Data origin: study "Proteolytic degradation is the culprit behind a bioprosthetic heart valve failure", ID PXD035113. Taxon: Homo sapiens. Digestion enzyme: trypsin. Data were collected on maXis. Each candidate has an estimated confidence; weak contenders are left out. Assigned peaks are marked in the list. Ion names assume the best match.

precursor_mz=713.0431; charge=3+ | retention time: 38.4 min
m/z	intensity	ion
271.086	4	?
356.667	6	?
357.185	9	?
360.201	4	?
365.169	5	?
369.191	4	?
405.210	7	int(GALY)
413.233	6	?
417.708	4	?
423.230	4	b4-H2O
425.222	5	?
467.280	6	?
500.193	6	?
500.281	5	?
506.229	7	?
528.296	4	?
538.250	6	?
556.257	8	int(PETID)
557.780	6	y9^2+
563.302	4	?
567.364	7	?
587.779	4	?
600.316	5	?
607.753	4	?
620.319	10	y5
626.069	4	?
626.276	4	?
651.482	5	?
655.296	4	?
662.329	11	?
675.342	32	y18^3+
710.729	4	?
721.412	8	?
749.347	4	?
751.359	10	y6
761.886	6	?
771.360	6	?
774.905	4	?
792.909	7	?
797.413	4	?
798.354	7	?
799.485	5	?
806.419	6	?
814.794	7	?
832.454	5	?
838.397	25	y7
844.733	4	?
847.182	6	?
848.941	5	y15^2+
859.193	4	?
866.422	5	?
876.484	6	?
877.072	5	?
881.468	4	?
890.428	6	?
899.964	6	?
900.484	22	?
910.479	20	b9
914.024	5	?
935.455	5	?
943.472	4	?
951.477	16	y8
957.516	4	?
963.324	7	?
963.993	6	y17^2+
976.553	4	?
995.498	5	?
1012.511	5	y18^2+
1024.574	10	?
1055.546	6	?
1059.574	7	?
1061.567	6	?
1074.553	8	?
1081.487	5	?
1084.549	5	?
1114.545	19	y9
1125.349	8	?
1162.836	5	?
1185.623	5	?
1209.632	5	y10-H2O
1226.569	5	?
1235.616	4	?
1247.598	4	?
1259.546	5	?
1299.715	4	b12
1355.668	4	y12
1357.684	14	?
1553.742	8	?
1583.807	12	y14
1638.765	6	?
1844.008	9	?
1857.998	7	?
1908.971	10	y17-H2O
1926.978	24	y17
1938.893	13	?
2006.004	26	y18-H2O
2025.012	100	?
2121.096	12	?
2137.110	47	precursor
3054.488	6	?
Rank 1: LPETIDLGALYLSMKDTEK - 0.99
Chemical formula: C95H157N21O32S | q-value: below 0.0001 | Protein: Pleckstrin (PLEK, P08567) | Location: 120-138 | Organism: Homo sapiens